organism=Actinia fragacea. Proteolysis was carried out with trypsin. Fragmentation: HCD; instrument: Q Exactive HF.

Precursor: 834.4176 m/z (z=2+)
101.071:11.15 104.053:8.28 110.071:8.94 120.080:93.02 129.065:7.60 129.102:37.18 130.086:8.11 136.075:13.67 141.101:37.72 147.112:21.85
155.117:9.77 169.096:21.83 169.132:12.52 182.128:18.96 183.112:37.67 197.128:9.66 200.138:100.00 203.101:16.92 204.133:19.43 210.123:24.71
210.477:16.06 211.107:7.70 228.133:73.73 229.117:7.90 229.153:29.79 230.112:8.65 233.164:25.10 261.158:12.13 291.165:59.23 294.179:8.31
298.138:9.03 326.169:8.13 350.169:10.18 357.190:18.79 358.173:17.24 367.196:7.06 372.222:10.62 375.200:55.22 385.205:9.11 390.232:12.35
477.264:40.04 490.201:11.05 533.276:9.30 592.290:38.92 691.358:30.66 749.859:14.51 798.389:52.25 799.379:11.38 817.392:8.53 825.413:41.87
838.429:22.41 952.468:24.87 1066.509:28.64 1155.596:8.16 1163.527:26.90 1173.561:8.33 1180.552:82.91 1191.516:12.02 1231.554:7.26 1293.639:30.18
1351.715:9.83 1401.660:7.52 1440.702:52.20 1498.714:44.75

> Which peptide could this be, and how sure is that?
QVFINNNFVDSVSGK
Reliability: 0.99

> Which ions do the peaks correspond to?
101.071 a1 | 120.080 imm(F) | 129.102 y1-H2O | 130.086 y1-NH3 | 147.112 y1 | 200.138 a2 | 204.133 y2 | 210.123 b2-H2O | 211.107 b2-NH3 | 228.133 b2 | 233.164 internal FI-CO | 261.158 internal FI | 291.165 y3 | 357.190 b3-H2O | 358.173 b3-NH3 | 372.222 y4-H2O | 375.200 b3 | 390.232 y4 | 477.264 y5 | 490.201 internal NNNF | 592.290 y6 | 691.358 y7 | 825.413 prec-H2O^2+ | 838.429 y8 | 952.468 y9 | 1066.509 y10 | 1163.527 y11-NH3 | 1173.561 b10-H2O | 1180.552 y11 | 1293.639 y12 | 1440.702 y13